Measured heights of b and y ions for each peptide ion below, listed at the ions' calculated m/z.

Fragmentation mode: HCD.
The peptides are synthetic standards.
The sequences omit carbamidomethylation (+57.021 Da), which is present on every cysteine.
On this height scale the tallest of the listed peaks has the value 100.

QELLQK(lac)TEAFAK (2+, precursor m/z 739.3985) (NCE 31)
147.113 83 y(1)
218.150 65 y(2)
258.108 100 b(2)
365.218 52 y(3)
371.193 77 b(3)
406.729 3 b(6)++
436.255 40 y(4)
484.277 15 b(4)
497.764 8 y(8)++
554.306 41 y(9)++
565.298 37 y(5)
666.346 84 y(6)
812.451 17 b(6)
866.462 98 y(7)
913.499 10 b(7)
994.520 85 y(8)
1107.604 76 y(9)
1220.688 49 y(10)
1260.647 1 b(10)
1331.684 3 b(11)
1349.731 4 y(11)

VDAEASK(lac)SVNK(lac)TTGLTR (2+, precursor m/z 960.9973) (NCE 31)
175.119 47 y(1)
215.103 34 b(2)
276.167 17 y(2)
286.140 35 b(3)
446.272 60 y(4)
537.259 15 b(10)++
547.320 41 y(5)
648.367 19 y(6)
718.391 47 y(12)++
773.368 38 b(7)
818.431 8 y(14)++
848.484 26 y(7)
962.527 39 y(8)
1061.595 11 y(9)
1148.627 100 y(10)
1273.627 19 b(11)
1348.743 25 y(11)
1435.775 15 y(12)
1506.812 68 y(13)

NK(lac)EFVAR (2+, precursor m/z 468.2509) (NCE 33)
175.119 52 y(1)
246.156 17 y(2)
315.166 28 b(2)
345.224 47 y(3)
411.229 4 y(6)++
444.209 7 b(3)
492.293 64 y(4)
591.277 7 b(4)
621.336 100 y(5)
821.452 13 y(6)

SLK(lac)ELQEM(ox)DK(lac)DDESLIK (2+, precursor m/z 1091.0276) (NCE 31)
147.113 55 y(1)
201.123 12 b(2)
260.197 18 y(2)
401.239 100 b(3)
530.282 53 b(4)
641.298 12 y(10)++
643.366 31 b(5)
771.425 18 b(6)
819.409 16 y(7)
890.911 13 y(14)++
900.467 8 b(7)
1019.526 36 y(8)
1134.552 26 y(9)
1281.588 19 y(10)
1410.630 46 y(11)
1538.689 3 y(12)
1592.700 8 b(12)
1780.816 13 y(14)

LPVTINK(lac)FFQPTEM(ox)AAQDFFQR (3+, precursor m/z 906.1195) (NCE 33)
175.119 47 y(1)
211.144 20 b(2)
303.178 19 y(2)
310.213 15 b(3)
411.260 38 b(4)
419.755 43 b(7)++
450.246 32 y(3)
493.289 6 b(8)++
524.344 12 b(5)
597.314 76 y(4)
630.853 3 b(10)++
638.387 19 b(6)
679.379 2 b(11)++
712.341 57 y(5)
728.830 34 y(12)++
838.503 48 b(7)
840.400 74 y(6)
911.437 100 y(7)
982.474 92 y(8)
985.572 43 b(8)
1129.510 30 y(9)
1132.640 18 b(9)
1258.552 20 y(10)
1260.699 40 b(10)
1359.600 11 y(11)
1456.653 53 y(12)
1731.780 3 y(14)

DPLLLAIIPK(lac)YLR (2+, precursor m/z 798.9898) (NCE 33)
175.119 11 y(1)
213.087 20 b(2)
288.203 2 y(2)
326.171 81 b(3)
439.255 38 b(4)
451.266 2 y(3)
552.339 19 b(5)
623.376 26 b(6)
651.382 1 y(4)
736.460 6 b(7)
748.435 52 y(5)
861.519 43 y(6)
974.603 59 y(7)
1045.641 100 y(8)
1158.724 99 y(9)
1271.809 29 y(10)
1384.893 5 y(11)

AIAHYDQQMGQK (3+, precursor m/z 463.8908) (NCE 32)
147.113 32 y(1)
185.128 37 b(2)
232.120 2 y(4)++
256.166 1 b(3)
275.171 7 y(2)
332.193 51 y(3)
336.161 4 b(6)++
360.179 1 y(6)++
393.224 7 b(4)
400.190 13 b(7)++
463.233 100 y(4)
499.224 1 y(8)++
529.740 1 b(9)++
556.288 5 b(5)
567.753 21 y(9)++
591.292 10 y(5)
603.272 26 y(10)++
659.814 9 y(11)++
671.315 18 b(6)
719.350 5 y(6)
799.373 15 b(7)
834.377 11 y(7)
927.432 7 b(8)
997.441 27 y(8)
1115.494 1 b(10)
1134.500 1 y(9)

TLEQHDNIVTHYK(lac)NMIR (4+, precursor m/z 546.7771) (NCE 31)
175.119 78 y(1)
210.125 9 y(3)++
215.139 100 b(2)
288.203 19 y(2)
345.180 21 y(7)+++
419.243 16 y(3)
472.240 7 b(4)
517.266 42 y(7)++
533.286 16 y(4)
551.274 17 b(13)+++
567.790 20 y(8)++
571.623 19 y(13)+++
609.299 64 b(5)
614.309 11 y(14)+++
617.324 9 y(9)++
657.323 75 y(15)+++
673.866 19 y(10)++
695.018 33 y(16)+++
730.888 8 y(11)++
733.403 57 y(5)
788.401 43 y(12)++
838.369 2 b(7)
856.930 21 y(13)++
896.466 84 y(6)
920.960 13 y(14)++
951.453 1 b(8)
1033.525 36 y(7)
1050.521 7 b(9)
1134.572 9 y(8)
1233.641 3 y(9)

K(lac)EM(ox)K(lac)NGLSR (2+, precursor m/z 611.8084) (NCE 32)
175.119 100 y(1)
262.151 66 y(2)
330.166 98 b(2)
373.711 8 y(6)++
375.235 8 y(3)
432.257 62 y(4)
447.229 26 y(7)++
477.201 46 b(3)
511.750 3 y(8)++
546.299 60 y(5)
677.317 10 b(4)
746.416 53 y(6)
848.382 1 b(6)
893.451 87 y(7)
1022.494 26 y(8)

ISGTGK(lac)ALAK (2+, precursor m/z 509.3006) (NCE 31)
147.113 28 y(1)
201.123 50 b(2)
218.150 1 y(2)
258.145 3 b(3)
308.669 1 b(6)++
330.208 2 y(6)++
331.234 13 y(3)
344.187 1 b(7)++
359.193 2 b(4)
402.271 1 y(4)
409.243 6 y(8)++
416.214 8 b(5)
452.759 2 y(9)++
659.409 13 y(6)
817.478 89 y(8)
871.488 1 b(9)
904.510 100 y(9)

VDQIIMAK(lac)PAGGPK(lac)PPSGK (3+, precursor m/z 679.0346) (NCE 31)
147.113 23 y(1)
204.134 5 y(2)
215.103 7 b(2)
243.140 9 y(5)++
291.166 4 y(3)
343.161 47 b(3)
343.198 3 y(6)++
388.219 6 y(4)
391.724 13 y(7)++
448.745 3 y(9)++
456.245 37 b(4)
484.264 5 y(10)++
485.272 100 y(5)
486.265 17 b(8)++
532.790 28 y(11)++
569.329 15 b(5)
632.848 8 y(12)++
685.388 2 y(6)
700.370 3 b(6)
771.407 13 b(7)
782.441 22 y(7)
839.462 11 y(8)
896.484 40 y(9)
967.521 16 y(10)
968.514 2 y(18)++
1064.573 59 y(11)
1068.576 3 b(9)
1264.690 1 y(12)

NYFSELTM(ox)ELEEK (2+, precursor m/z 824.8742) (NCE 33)
147.113 47 y(1)
276.155 27 y(2)
278.114 100 b(2)
405.198 23 y(3)
425.182 83 b(3)
518.282 26 y(4)
647.325 24 y(5)
794.360 20 y(6)
895.408 61 y(7)
1008.492 47 y(8)
1137.534 29 y(9)
1224.566 75 y(10)
1371.635 57 y(11)

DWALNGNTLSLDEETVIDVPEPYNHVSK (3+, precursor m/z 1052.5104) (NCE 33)
147.113 13 y(1)
302.114 79 b(2)
373.151 60 b(3)
470.272 15 y(4)
771.342 10 b(7)
844.431 51 y(7)
1070.526 100 y(9)
1169.595 19 y(10)
1284.622 25 y(11)
1397.706 17 y(12)

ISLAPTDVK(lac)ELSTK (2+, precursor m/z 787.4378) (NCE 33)
147.113 3 y(1)
201.123 22 b(2)
248.160 3 y(2)
314.207 16 b(3)
335.193 6 y(3)
385.245 6 b(4)
448.277 6 y(4)
546.793 1 y(9)++
577.319 9 y(5)
595.319 35 y(10)++
630.838 6 y(11)++
777.435 13 y(6)
797.440 1 b(8)
876.504 9 y(7)
991.531 14 y(8)
1092.578 16 y(9)
1189.631 100 y(10)
1260.668 17 y(11)
1373.752 4 y(12)
1460.784 4 y(13)